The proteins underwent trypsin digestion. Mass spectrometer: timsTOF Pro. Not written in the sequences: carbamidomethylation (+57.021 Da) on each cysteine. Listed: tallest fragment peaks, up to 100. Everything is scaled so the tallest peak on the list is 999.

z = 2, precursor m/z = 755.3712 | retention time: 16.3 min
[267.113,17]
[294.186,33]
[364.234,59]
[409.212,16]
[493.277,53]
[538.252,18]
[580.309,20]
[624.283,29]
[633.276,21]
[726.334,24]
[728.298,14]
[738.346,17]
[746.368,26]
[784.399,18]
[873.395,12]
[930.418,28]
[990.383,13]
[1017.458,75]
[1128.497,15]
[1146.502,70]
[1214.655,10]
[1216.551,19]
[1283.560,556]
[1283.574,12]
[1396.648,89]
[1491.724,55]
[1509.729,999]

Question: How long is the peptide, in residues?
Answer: It contains 13 residues.

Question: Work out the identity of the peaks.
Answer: 1509.73 p; 1283.56 y11; 1396.65 y12; 1017.46 y9; 1146.50 y10; 364.23 b3; 493.28 b4; 294.19 y2; 930.42 y8; 746.37 p-H2O(2+); 726.33 y6; 633.28 y11-H2O(2+); 580.31 b5; 1216.55 b11; 538.25 y4; 784.40 b7; 409.21 y3; 1128.50 y10-H2O; 873.40 y7

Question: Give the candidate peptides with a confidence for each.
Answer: IIHESGFTSEDFK
Match confidence: 99%

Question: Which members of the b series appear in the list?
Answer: b3, b4, b5, b7 and b11.

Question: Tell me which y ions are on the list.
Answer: y2, y3, y4, y6, y7, y8, y9, y10, y11 and y12.